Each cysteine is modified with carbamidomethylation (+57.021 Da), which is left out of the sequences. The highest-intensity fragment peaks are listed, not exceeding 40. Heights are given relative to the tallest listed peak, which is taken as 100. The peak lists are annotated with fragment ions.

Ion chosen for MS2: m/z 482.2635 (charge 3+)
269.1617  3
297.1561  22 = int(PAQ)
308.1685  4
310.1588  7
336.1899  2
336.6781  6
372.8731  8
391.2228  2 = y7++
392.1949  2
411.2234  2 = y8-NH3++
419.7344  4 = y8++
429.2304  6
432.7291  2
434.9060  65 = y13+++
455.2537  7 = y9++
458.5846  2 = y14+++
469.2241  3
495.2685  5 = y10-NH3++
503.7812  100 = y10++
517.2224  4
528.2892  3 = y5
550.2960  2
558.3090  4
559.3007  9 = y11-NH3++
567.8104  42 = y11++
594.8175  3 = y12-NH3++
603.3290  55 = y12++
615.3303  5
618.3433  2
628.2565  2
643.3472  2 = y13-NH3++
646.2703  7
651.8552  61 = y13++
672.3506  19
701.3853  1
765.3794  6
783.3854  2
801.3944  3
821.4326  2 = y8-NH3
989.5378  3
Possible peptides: {"AAPAQPAGPRPNAAR": "firm, 99%"}
Mods: none | Elemental formula: C61H101N23O18 | Intensity explained: 79% | Bonds covered: 9 of 14 | Neutral mass: 1443.769 Da

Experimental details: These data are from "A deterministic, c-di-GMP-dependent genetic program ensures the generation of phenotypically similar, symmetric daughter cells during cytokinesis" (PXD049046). The biological material was derived from Myxococcus xanthus. Sample details: material: cells; treatment: biotin 100 µM and cephalexin 35 µg/ml; time: 4 h; medium: 1% CTT liquid medium; extract: streptavidin enrichment of biotinylated proteins, on-bead tryptic digest. Digestion: trypsin. Spectra from Orbitrap Exploris 480, fragmentation method HCD.